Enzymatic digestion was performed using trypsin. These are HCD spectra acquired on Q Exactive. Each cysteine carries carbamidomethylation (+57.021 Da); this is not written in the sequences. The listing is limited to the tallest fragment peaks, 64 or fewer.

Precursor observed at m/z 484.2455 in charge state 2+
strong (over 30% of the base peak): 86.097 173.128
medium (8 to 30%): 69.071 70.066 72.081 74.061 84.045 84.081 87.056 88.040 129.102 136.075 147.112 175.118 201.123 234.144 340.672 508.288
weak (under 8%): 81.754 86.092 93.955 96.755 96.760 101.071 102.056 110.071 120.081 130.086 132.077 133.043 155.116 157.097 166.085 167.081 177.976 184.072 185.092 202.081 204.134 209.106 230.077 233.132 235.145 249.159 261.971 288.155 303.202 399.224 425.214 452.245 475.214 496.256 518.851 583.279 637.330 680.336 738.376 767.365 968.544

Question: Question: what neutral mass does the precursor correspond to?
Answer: Multiplying (m/z − 1.00728) by 2 gives a neutral mass of 966.476 Da.

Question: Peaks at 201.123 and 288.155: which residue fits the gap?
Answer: Gap: 87.032 | Match: serine (S) | Residue mass: 87.032

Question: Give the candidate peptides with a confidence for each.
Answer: SLSSPSFSR
Probability correct: 85%

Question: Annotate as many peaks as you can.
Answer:
imm(L/I): 86.097
a2: 173.128
b2: 201.123
imm(P): 70.066
y1: 175.118
y6++: 340.672
y7: 767.365
y6: 680.336
imm(F): 120.081
int SP-CO: 157.097
int SP: 185.092
y4: 496.256
b3: 288.155
int SP-H2O: 167.081

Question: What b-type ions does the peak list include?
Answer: b2 and b3.

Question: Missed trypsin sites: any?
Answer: No missed sites.

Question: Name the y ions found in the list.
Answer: y1, y4, y6 and y7.